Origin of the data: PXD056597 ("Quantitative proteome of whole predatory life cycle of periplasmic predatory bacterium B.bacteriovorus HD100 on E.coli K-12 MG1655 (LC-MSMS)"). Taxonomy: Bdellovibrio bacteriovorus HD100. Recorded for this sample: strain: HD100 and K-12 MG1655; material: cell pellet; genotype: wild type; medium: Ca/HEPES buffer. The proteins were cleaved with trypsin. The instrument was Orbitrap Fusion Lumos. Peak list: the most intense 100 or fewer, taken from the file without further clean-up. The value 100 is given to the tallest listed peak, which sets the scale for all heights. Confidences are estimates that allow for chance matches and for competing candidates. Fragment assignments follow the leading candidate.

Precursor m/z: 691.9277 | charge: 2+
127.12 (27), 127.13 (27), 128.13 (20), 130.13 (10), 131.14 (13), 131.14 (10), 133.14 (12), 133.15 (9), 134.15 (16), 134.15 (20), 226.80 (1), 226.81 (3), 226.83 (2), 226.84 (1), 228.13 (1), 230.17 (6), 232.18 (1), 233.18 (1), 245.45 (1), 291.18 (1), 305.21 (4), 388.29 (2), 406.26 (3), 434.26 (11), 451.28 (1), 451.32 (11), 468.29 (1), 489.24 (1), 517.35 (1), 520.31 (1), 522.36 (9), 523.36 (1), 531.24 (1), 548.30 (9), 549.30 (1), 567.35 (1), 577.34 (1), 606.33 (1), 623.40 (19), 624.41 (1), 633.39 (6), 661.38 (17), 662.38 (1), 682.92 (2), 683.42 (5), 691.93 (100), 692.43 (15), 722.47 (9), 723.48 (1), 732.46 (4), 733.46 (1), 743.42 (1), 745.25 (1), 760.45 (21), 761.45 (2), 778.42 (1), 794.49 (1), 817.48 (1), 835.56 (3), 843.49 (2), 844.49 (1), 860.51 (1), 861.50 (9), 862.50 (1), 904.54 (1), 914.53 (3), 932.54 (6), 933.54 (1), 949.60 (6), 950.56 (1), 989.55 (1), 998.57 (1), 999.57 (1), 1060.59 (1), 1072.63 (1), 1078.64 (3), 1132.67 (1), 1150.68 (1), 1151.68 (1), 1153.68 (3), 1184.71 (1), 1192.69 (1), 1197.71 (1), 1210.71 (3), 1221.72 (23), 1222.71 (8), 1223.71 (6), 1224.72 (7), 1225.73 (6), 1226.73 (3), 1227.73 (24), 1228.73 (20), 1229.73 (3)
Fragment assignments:
127.12,reporter ion
127.13,reporter ion
128.13,reporter ion
130.13,reporter ion
131.14,reporter ion
131.14,reporter ion
133.14,reporter ion
133.15,reporter ion
134.15,reporter ion
134.15,reporter ion
228.13,internal NL
305.21,cleaved tag
406.26,a1
434.26,b1
451.32,y1
520.31,a2
522.36,y2
523.36,y2 iso1
548.30,b2
549.30,b2 iso1
623.40,y3
624.41,y3 iso1
633.39,a3
661.38,b3
662.38,b3 iso1
682.92,p-H2O^2+
683.42,p-NH3^2+
691.93,p^2+
692.43,p^2+ iso1
722.47,y4
723.48,y4 iso1
732.46,a4
733.46,a4 iso1
743.42,b4-NH3
760.45,b4
761.45,b4 iso1
835.56,y5
843.49,b5-H2O
861.50,b5
862.50,b5 iso1
904.54,a6
914.53,b6-H2O
932.54,b6
933.54,b6 iso1
949.60,y6
Peptide: (tmtpro)-ENLVTAK(tmtpro)
Probability correct: 99%
Lower-ranked matches: -
Calculated monoisotopic mass: 1381.8426 Da
Cleavages seen: 6 of 6
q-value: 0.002
Observed mass: 1381.841 Da